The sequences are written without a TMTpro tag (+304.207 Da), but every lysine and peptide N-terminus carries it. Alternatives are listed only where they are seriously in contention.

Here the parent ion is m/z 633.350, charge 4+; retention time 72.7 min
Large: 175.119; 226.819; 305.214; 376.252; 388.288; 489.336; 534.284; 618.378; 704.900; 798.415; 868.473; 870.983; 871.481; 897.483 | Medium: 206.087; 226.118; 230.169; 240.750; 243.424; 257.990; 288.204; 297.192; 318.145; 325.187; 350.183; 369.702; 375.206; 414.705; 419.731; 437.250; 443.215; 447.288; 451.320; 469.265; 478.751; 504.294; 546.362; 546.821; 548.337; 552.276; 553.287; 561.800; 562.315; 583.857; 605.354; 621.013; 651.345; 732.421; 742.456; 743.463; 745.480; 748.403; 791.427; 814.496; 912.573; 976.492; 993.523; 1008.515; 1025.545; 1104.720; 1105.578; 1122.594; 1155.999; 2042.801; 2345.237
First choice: ALENEDKPQVFVDYVR
Posterior probability: 0.99
Modifications: only the fixed ones
Intensity explained: 42%
Cleavages seen: 13 of 15
Source protein: VWFA domain-containing protein (Bd0625, Q6MQ58)
Position in protein: 249-264
Neutral mass: 2529.371 Da
Order not shown by the fragments: E5-D6, Y14-V15
Peak annotations: 175.119 is y1, 305.214 is tag ion, 325.187 is int. PQV, 376.252 is b1, 437.250 is y3, 489.336 is b2, 552.276 is y4, 553.287 is y9-NH3^2+, 561.800 is y9^2+, 618.378 is b3, 651.345 is y5, 704.900 is b7^2+, 732.421 is b4, 791.427 is int. NEDK, 798.415 is y6, 897.483 is y7, 976.492 is b6, 1008.515 is y8-NH3, 1025.545 is y8, 1122.594 is y9

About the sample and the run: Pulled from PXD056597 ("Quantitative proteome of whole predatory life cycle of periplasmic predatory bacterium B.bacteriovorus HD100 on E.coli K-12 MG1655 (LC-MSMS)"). Organism of origin: Bdellovibrio bacteriovorus HD100. Digestion: trypsin. Instrument: Orbitrap Fusion Lumos.